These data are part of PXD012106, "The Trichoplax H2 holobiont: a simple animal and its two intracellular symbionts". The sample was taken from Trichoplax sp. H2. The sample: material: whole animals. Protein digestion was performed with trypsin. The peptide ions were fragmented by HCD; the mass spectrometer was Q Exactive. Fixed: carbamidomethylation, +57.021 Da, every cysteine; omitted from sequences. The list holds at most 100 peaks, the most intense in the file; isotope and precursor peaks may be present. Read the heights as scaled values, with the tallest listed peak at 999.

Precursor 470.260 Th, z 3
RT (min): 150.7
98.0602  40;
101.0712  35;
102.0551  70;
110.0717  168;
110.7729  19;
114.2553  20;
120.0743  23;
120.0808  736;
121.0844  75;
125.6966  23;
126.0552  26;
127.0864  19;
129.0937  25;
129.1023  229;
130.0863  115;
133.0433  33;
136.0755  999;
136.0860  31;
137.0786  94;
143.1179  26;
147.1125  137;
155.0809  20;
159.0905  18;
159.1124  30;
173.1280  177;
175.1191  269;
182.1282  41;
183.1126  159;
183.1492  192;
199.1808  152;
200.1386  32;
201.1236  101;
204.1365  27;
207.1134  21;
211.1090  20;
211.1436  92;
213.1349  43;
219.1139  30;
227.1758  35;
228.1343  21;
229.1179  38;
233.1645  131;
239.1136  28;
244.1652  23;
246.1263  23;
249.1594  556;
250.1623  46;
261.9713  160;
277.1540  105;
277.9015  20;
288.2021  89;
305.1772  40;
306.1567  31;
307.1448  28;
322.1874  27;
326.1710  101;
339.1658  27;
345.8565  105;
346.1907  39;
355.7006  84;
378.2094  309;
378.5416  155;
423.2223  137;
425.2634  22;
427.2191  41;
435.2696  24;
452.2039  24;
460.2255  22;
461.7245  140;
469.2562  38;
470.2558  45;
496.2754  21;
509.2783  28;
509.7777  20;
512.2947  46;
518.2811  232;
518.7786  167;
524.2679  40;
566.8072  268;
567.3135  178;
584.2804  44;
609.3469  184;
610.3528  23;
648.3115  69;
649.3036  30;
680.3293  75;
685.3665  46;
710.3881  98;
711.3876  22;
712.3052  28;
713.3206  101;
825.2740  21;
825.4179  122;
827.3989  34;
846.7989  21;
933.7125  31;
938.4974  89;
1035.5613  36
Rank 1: YLPPLDTPSHLR
Probability: 99%
Formula: C65H101N17O18; From protein: U1 small nuclear ribonucleoprotein 70 kDa (TRIADDRAFT_51837, B3RL10); Location: 21-32; Residues whose order the peaks leave open: Y1-L2
Annotation: imm H 110.07, imm Y 136.08, imm Y M+1 137.08, y1 175.12, int. LP-CO 183.15, int. LD-CO 201.12, int. LP 211.14, y3++ 213.13, int. LD 229.12, a2 249.16, a2 M+1 250.16, b2 277.15, y2 288.20, y5++ 305.18, int. PLD 326.17, y9+++ 345.86, y9+++ M+1 346.19, y6++ 355.70, y10+++ 378.21, y10+++ M+1 378.54, int. PPLD 423.22, y3 425.26, int. PLDT 427.22, parent+++ 470.26, y9-H2O++ 509.28, y9-H2O++ M+1 509.78, y4 512.29, y9++ 518.28, y9++ M+1 518.78, int. PPLDT 524.27, y10++ 566.81, y10++ M+1 567.31, y5 609.35, y5 M+1 610.35, y6 710.39, y6 M+1 711.39, y7 825.42, y8 938.50, y9 1035.56